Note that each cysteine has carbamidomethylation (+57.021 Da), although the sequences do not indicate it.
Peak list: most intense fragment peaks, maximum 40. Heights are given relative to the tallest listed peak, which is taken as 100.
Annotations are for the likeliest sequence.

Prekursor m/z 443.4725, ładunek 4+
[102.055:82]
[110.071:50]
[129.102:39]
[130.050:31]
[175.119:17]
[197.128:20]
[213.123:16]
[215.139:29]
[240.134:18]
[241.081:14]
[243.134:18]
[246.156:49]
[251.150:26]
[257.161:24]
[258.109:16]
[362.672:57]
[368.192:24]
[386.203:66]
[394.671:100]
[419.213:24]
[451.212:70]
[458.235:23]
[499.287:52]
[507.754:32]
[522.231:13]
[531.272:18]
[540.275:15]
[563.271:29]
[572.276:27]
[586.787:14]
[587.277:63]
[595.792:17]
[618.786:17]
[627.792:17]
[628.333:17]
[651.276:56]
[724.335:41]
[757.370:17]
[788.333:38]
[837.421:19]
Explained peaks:
175.119,y1+ +R
246.156,y2+ +A
522.231,y4+ +M(ox)E
651.276,y5+ +E
788.333,y6+ +H
394.671,y6++
451.212,y7++ +L
507.754,y8++ +I
572.276,y9++ +E
257.161,b2+ +KQ
386.203,b3+ +E
499.287,b4+ +L
628.333,b5+ +E
757.370,b6+ +E
458.235,y4-CH4SO+
587.277,y5-CH4SO+
724.335,y6-CH4SO+
362.672,y6-CH4SO++
837.421,y7-CH4SO+
419.213,y7-CH4SO++
540.275,y9-CH4SO++
563.271,y9-H2O++
627.792,y10-H2O++
240.134,b2-NH3+
368.192,b3-H2O+
215.139,EL-CO internal
243.134,EL internal
251.150,LH internal
258.109,QE internal
102.055,E immonium
110.071,H immonium
ID: KQELEEILHEM(ox)EAR (very strong, 99%)
PTMs: oxidation on M11 | Monoisotopic mass: 1769.8618 Da | Precursor mass error: -0.5 ppm | Intensity explained: 86% | Protein match: Myosin-11 (MYH11, P35749) | Position in protein: 917-930 | Measured neutral mass: 1769.861 Da | Stretches of unproven order: K1-Q2, M11-E12

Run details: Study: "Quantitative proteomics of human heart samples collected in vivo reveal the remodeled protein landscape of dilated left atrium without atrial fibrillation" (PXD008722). Organism(s): Homo sapiens. The sample: material: right atrium biopsy; clinical group: mitral valve regurgitation; fraction: 1. The proteins were cleaved with trypsin. Mass spectrometer Q Exactive, fragmentation HCD.